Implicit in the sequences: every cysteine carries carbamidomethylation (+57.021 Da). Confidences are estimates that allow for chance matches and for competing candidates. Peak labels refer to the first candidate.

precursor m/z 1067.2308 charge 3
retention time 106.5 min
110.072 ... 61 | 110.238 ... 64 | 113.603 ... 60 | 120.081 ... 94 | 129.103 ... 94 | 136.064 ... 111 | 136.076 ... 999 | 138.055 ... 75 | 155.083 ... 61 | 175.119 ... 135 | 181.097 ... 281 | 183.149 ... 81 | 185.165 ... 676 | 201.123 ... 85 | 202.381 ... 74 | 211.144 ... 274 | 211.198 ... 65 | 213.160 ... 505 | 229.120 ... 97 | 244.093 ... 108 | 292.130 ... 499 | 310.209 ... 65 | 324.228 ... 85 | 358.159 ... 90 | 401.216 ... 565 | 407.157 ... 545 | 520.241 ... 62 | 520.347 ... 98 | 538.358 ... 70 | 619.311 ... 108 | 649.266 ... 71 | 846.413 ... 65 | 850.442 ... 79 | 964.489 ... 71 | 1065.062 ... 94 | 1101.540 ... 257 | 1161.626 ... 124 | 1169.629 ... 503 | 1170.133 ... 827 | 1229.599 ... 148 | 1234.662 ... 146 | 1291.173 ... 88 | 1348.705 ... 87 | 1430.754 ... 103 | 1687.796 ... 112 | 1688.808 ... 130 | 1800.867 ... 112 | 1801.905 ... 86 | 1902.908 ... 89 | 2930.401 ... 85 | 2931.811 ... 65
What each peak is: 175.119 is y1; 401.216 is y3; 850.442 is y7; 964.489 is y8; 1101.540 is y9; 1229.599 is y10; 1687.796 is y14; 1800.867 is y15; 1169.629 is y20^2; 213.160 is b2; 619.311 is b5; 185.165 is a2; 183.149 is PL-CO internal; 201.123 is SI internal; 211.144 is PL internal; 229.120 is DL internal; 244.093 is QD internal; 292.130 is YQ internal; 324.228 is PLI internal; 358.159 is DLE internal; 407.157 is YQD internal; 520.241 is YQDL internal; 538.358 is PLILT internal; 110.072 is Imm-H; 120.081 is Imm-F; 136.076 is Imm-Y; 1170.133 is y20^2 M+1; 1688.808 is y14 M+1
Peptide: IVYQDLEPLILTIEESIQHNSSFKPER selected as M+1
Confidence: 0.85
Not ruled out: anything else (0.15)
Chemical formula: C144H228N36O46
Theoretical neutral mass: 3197.6608 Da
Bond coverage: 11 of 26
From protein: Aldehyde oxidase (AOX1, Q06278)
Protein positions: 695-721
Precursor neutral mass: 3198.671 Da (M+1 peak)

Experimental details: Sampled organism(s): Homo sapiens. Sample details: material: kidney tissue; method: LC-MS/MS, Q Exactive HF. enzyme=trypsin. Which fragmentation method? HCD.